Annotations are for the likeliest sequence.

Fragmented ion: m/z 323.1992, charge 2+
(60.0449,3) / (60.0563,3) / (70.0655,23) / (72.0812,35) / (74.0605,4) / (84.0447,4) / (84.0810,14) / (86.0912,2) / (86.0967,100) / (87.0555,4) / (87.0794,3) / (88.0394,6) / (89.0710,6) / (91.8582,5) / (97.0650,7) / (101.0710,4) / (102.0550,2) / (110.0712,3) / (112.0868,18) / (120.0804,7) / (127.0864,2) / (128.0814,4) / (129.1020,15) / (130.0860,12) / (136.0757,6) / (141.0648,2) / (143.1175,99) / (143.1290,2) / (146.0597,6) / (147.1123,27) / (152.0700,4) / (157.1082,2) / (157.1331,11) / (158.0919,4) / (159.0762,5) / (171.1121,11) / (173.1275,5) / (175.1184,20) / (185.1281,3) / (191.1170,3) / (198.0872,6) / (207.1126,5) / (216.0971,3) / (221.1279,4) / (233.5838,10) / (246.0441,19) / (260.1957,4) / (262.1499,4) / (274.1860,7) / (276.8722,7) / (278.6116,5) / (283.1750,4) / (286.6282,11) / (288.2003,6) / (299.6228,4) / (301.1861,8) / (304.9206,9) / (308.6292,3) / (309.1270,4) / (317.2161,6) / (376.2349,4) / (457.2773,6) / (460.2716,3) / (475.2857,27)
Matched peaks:
147.1123 → y1 +K
260.1957 → y2 +L
317.2161 → y3 +G
475.2857 → y5 +GT
171.1121 → b2 +GL
129.1020 → y1-H2O
130.0860 → y1-NH3
457.2773 → y5-H2O
143.1175 → a2
141.0648 → int(GT-H2O)
159.0762 → int(GT)
198.0872 → int(GTG-H2O)
216.0971 → int(GTG)
74.0605 → imm T
84.0810 → imm K-NH3
86.0967 → imm L/I
Match: GLGTGLK - 0.50 / GLGTGIK - 0.40
These differ only by I and L, which have the same mass.

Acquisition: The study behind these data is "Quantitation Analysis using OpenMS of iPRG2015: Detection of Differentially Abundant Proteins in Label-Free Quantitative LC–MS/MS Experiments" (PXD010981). Source species: Saccharomyces cerevisiae. Sample conditions: strain: S288c (ATCC 204508); material: tryptic digest of whole cells with spiked-in protein digests; spike-in mixture: sample 1. The protease here was trypsin. Instrument = Q Exactive; fragmentation = HCD.